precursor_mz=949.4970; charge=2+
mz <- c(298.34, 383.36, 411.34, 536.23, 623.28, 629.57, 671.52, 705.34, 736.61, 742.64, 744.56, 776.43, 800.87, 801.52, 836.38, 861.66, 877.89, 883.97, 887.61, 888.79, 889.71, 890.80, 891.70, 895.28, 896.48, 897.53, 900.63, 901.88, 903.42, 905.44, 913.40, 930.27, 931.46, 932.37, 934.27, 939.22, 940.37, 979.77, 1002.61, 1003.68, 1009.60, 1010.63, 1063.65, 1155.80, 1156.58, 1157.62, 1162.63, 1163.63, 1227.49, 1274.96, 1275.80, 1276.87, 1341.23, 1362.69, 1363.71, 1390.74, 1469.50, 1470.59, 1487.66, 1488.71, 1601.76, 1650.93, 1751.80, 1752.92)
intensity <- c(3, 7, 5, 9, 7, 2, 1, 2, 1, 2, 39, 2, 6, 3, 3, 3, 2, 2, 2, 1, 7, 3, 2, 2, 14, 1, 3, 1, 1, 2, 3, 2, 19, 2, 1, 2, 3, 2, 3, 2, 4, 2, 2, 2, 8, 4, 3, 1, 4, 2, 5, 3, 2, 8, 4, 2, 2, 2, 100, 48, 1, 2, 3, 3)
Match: LLAIPYAFLC(+57.02)ISC(+57.02)QTK
Chance of being right: 99%
Mods: carbamidomethylation on C10 and carbamidomethylation on C13
Mass error: -2.5 ppm
Share of listed intensity explained: 80%
Bond coverage: 12 of 15
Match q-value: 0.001
Neutral mass: 1896.979 Da
Stretches of unproven order: C13-T15
Annotation:
298.34,b3
383.36,a4
411.34,b4
536.23,y4
623.28,y5
744.56,y12++
800.87,y13++
836.38,y14++
861.66,a8
889.71,b8
890.80,b8 13C
896.48,y7
897.53,y7 13C
1002.61,b9
1003.68,b9 13C
1009.60,y8
1010.63,y8 13C
1156.58,y9
1157.62,y9 13C
1162.63,b10
1163.63,b10 13C
1227.49,y10
1275.80,b11
1276.87,b11 13C
1362.69,b12
1363.71,b12 13C
1390.74,y11
1487.66,y12
1488.71,y12 13C
1751.80,b15
1752.92,b15 13C

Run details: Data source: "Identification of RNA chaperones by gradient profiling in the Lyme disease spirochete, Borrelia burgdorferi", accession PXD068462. Sample organism: Borreliella burgdorferi. Sample conditions: run type: fraction series; strain: B31-5A4; material: cell lysate; medium: BSK-II medium; extract: glycerol gradient 10-40% fraction; fraction: fraction 1. Peptides were generated by digestion with trypsin. The fragmentation method was CID, and the measurements were made on LTQ Orbitrap Velos. Fragment tolerance: 0.5 m/z.